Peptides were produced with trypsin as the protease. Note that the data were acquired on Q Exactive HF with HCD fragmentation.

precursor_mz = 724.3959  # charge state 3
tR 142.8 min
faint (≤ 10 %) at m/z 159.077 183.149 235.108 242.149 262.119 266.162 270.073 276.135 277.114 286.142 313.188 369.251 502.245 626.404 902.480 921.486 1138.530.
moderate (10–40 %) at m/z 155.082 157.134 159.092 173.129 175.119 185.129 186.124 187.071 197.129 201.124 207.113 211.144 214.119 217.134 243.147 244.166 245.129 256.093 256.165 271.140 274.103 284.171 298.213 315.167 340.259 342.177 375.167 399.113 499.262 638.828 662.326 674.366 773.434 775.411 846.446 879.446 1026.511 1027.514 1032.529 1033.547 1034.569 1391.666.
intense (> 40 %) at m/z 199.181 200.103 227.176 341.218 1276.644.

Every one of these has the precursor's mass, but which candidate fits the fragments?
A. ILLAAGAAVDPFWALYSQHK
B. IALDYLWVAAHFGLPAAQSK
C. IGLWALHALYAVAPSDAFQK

Select A (ILLAAGAAVDPFWALYSQHK). Matched b and y ion counts: 11 for A, 2 for B and 1 for C.

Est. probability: 99%
Fragment annotation: 159.09: imm(W), 199.18: a2+, 200.10: internal AAG, 227.18: b2+, 242.15: internal AAV, 256.17: internal LAA, 266.16: y2-H2O+, 271.14: internal AAGA, 284.17: y2+, 286.14: internal AVD, 298.21: internal LLA, 313.19: internal LAAG, 340.26: b3+, 369.25: internal LLAA, 499.26: y4+, 502.25: internal PFWA, 638.83: y10++, 662.33: y5+, 775.41: y6+, 846.45: y7+, 1032.53: y8+, 1276.64: y10+, 1391.67: y11+